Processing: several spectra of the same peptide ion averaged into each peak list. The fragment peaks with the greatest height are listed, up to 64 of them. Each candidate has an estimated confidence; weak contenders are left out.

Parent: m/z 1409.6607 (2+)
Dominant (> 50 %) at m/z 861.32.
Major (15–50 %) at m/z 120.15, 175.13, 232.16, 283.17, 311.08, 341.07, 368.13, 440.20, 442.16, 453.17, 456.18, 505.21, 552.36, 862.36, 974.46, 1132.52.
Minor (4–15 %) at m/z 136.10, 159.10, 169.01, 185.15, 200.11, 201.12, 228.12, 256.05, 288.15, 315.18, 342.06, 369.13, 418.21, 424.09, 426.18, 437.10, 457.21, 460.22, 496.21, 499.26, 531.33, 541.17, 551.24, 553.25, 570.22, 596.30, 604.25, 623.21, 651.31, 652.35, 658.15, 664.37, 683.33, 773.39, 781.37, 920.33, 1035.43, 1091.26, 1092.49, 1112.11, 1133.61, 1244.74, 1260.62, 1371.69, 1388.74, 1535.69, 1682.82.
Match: YFGLDPDQVTFFQQGTLPC(+57.02)VSADGR (firm)
Modified residues: carbamidomethylation on C19
Formula: C126H184N32O40S
Monoisotopic mass: 2817.3068 Da
Explained intensity: 50%
Residues whose order the peaks leave open: Y1-F2, L4-D5, P6-V9, G15-T16, P18-C19, A22-D23
Peak identities: 175.13 -> y1 +R; 232.16 -> y2 +G; 418.21 -> y4 +AD; 505.21 -> y5 +S; 604.25 -> y6 +V; 861.32 -> y8 +PC(+57.02); 974.46 -> y9 +L; 1132.52 -> y11 +GT; 1260.62 -> y12 +Q; 1388.74 -> y13 +Q; 1535.69 -> y14 +F; 1682.82 -> y15 +F; 1112.11 -> y20^2; 311.08 -> b2 +YF; 368.13 -> b3 +G; 596.30 -> b5 +LD; 1035.43 -> b9; 283.17 -> a2; 453.17 -> a4; 120.15 -> immonium F; 862.36 -> y8 iso1; 1133.61 -> y11 iso1

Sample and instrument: This one is from Zea mays. Fragmentation was carried out by HCD. Fragment tolerance: 0.5 m/z.